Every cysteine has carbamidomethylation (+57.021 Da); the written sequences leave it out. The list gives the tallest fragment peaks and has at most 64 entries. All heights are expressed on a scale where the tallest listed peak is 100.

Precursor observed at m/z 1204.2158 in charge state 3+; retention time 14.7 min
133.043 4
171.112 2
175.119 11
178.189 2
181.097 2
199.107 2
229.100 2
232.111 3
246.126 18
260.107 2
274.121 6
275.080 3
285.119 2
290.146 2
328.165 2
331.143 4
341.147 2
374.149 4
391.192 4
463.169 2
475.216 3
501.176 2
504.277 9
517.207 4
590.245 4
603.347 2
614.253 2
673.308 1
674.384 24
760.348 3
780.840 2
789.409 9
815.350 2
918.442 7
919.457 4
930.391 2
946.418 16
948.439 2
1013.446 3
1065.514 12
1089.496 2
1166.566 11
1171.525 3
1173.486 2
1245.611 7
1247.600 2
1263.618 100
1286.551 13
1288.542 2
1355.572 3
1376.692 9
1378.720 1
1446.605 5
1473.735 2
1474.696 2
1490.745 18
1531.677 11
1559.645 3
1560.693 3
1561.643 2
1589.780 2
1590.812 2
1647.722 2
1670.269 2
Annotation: 175.119 [y1 +R], 290.146 [y2 +D], 391.192 [y3 +T], 504.277 [y4 +L], 603.347 [y5 +V], 674.384 [y6 +A], 789.409 [y7 +D], 918.442 [y8 +E], 1065.514 [y9 +F], 1166.566 [y10 +T], 1263.618 [y11 +P], 1376.692 [y12 +L], 1490.745 [y13 +N], 274.121 [b2 +CL], 331.143 [b3 +G], 517.207 [b5 +GE], 946.418 [b8 +WSR], 1171.525 [b10 +PQ], 1286.551 [b11 +D], 1245.611 [y11-18], 1473.735 [y13-17], 815.350 [b14-17^2+], 133.043 [a1], 246.126 [a2], 171.112 [int(LG)], 181.097 [int(PT-18)], 199.107 [int(PT)], 232.111 [int(CV-28)], 260.107 [int(CV)], 275.080 [int(NC)], 341.147 [int(PQD)], 374.149 [int(NCV)], 475.216 [int(PTFE)], 501.176 [int(PQDC)], 590.245 [int(PTFED)]
Match: CLGGEWSRPQDCISTNCVNLPTFEDAVLTDR
Confidence: 99%
PTMs: only the fixed ones
Molecular formula: C151H236N44O53S3
Calculated monoisotopic mass: 3609.6287 Da
Error: -0.9 ppm
Bond coverage: 19 of 30
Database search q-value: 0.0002
Residues the ladder does not order: C1-L2, G4-E5, W6-R8, P9-Q10, C12-V18

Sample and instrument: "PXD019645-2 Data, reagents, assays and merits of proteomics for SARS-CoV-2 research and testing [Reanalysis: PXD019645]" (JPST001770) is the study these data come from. Protease: trypsin. MS/MS acquired on Orbitrap Fusion Lumos.